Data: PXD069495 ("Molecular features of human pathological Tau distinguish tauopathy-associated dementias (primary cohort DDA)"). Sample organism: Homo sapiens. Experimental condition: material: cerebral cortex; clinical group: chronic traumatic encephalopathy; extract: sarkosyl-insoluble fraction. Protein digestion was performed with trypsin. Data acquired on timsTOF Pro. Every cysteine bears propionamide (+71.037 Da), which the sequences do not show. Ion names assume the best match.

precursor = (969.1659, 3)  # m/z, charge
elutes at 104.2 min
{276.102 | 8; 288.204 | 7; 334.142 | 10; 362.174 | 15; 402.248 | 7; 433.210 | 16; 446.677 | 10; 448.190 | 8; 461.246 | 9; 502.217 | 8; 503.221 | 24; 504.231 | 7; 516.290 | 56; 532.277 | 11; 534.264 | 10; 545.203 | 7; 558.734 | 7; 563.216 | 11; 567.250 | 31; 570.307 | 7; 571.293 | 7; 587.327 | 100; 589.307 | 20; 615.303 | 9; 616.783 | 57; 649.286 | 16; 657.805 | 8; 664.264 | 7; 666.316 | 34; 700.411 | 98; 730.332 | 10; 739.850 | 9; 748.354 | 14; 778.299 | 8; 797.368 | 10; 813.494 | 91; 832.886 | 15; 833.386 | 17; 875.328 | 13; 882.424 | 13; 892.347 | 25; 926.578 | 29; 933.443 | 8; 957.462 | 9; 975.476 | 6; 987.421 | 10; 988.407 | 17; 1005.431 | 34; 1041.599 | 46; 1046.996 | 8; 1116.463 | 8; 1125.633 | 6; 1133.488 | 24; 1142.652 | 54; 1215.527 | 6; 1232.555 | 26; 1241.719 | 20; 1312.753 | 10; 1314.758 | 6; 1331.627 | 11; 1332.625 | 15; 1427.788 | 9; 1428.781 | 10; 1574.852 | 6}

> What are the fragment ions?
276.10: b2, 288.20: y2, 334.14: int FDA, 362.17: int VFD, 402.25: y3, 433.21: int VFDA, 448.19: b4, 516.29: y4, 545.20: b5-H2O, 563.22: b5, 570.31: y5-NH3, 587.33: y5, 664.26: b6, 700.41: y6, 778.30: b7, 813.49: y7, 875.33: b8-NH3, 892.35: b8, 926.58: y8, 987.42: b9-H2O, 988.41: b9-NH3, 1005.43: b9, 1041.60: y9, 1116.46: b10-NH3, 1125.63: y10-NH3, 1133.49: b10, 1142.65: y10, 1215.53: b11-NH3, 1232.56: b11, 1241.72: y11, 1312.75: y12, 1331.63: b12, 1332.63: b12 13C, 1427.79: y13, 1428.78: y13 13C, 1574.85: y14

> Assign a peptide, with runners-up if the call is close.
TCATDTNNIQVVFDAVTDIIIANNLR - 0.99

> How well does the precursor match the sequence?
theoretical_mz=969.1623; error=+3.7 ppm.

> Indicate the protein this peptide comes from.
Guanine nucleotide-binding protein G(o) subunit alpha (GNAO1, P09471), residues 324 to 349.